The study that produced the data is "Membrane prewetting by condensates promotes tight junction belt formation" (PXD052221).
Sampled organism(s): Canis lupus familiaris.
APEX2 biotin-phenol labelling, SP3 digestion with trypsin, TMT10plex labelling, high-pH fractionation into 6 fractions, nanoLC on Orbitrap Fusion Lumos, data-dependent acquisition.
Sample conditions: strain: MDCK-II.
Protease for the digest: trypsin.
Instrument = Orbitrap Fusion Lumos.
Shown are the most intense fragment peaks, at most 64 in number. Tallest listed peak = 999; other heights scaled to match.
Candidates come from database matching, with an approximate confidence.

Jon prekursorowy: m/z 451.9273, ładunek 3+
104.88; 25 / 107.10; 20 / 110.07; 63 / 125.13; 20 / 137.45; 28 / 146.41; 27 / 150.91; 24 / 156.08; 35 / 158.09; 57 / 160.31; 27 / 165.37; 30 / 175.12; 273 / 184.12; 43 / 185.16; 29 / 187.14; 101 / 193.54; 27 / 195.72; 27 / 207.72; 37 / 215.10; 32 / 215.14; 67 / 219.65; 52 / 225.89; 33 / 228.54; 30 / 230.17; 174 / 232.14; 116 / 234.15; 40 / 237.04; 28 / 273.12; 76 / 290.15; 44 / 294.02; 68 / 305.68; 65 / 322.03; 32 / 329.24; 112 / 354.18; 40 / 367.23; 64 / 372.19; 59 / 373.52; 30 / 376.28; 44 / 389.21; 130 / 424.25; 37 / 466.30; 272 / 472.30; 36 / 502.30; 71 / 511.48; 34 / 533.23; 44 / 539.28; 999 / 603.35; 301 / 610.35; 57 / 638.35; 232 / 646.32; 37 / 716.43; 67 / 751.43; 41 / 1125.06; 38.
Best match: (tmt)-HGDVITIVDR
Confidence: very high
Elemental formula: C56[13C]4H101N16[15N]O18
Calculated monoisotopic mass: 1352.7615 Da
Mass error: -1.1 ppm
Backbone bonds with an ion: 9 of 9
Precursor neutral mass: 1352.760 Da
Order taken from the database: none
Assignments: 539.28: b3, 603.35: y5, 175.12: y1, 638.35: b4, 230.17: whole tag, 389.21: y3, 187.14: int. IT-CO, 273.12: y2-NH3, 502.30: y4, 215.14: int. IT, 716.43: y6, 367.23: b1, 110.07: imm(H), 372.19: y3-NH3, 610.35: a4, 158.09: y1-NH3, 290.15: y2, 184.12: b1^2+, 751.43: b5, 424.25: b2, 215.10: int. DV